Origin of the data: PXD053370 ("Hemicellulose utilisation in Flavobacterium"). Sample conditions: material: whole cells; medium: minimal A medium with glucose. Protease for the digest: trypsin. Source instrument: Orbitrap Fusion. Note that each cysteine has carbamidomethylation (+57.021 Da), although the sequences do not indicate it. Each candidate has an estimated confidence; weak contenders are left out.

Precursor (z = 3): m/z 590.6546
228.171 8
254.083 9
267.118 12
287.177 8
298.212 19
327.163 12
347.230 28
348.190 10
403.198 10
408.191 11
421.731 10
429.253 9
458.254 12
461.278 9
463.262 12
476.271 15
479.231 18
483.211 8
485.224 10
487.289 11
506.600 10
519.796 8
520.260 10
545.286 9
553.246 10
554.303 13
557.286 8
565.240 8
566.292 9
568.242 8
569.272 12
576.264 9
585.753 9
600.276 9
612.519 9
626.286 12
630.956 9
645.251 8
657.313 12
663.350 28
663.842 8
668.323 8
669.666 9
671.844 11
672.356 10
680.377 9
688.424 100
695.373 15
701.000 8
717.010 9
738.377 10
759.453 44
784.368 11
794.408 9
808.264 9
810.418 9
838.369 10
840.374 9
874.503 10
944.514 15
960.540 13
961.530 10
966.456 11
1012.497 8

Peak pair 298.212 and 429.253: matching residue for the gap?
A gap of 131.041 fits methionine (M), residue mass 131.040.

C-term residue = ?
Lysine, i.e. K.

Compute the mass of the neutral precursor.
1768.942 Da, where the mass equals 3 times (m/z − 1.00728).

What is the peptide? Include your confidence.
- ALLMYAFSNAVIESIK (confident, 99%)

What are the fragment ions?
y3 +SIK = 347.23 | y4 +E = 476.27 | y6 +VI = 688.42 | y7 +A = 759.45 | y9 +SN = 960.54 | y10++ +F = 554.30 | b3 +ALL = 298.21 | b4 +M = 429.25 | b6 +YA = 663.35 | b7 +F = 810.42 | y4-H2O = 458.25 | LMYA internal = 479.23